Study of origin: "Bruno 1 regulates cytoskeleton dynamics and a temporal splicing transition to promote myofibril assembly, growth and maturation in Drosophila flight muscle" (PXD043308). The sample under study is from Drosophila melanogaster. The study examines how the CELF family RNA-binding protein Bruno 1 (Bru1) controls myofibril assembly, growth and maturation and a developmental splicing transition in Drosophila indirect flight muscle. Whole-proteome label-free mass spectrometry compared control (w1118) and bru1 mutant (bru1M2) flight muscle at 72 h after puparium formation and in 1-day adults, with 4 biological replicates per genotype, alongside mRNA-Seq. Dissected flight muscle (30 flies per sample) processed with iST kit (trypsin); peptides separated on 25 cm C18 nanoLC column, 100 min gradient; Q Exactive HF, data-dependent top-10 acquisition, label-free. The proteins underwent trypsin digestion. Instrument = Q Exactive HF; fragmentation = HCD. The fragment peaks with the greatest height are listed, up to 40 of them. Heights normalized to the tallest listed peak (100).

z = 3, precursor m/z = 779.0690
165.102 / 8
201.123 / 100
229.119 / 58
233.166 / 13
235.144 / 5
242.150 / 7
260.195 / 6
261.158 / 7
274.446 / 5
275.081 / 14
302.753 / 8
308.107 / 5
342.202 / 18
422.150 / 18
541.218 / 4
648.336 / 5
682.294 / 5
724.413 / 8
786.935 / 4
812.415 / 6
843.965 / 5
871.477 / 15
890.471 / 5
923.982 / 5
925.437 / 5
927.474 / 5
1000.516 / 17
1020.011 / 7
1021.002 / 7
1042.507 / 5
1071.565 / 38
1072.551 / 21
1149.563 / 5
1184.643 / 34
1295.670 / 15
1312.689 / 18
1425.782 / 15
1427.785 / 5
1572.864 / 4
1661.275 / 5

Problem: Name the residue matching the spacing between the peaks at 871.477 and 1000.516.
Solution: The step is 129.039; glutamate (E) has residue mass 129.043 and matches it.

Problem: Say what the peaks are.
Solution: 201.123 [a2], 229.119 [b2], 1071.565 [y9], 1184.643 [y10], 1312.689 [y11], 342.202 [b3], 422.150 [FC[Carbamidomethyl]N internal], 1000.516 [y8], 871.477 [y7], 1425.782 [y12], 1295.670 [y11-NH3], 275.081 [C[Carbamidomethyl]N internal], 233.166 [IF-CO internal], 724.413 [y6], 242.150 [LQ internal], 261.158 [IF internal], 260.195 [y2], 923.982 [y15^2], 308.107 [FC[Carbamidomethyl] internal], 648.336 [y11-NH3^2], 843.965 [y14^2], 1572.864 [y13], 786.935 [y13^2]

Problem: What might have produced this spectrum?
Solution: DIIFC[Carbamidomethyl]NFLQIAEFHNNVLK
Certainty: firm, 99%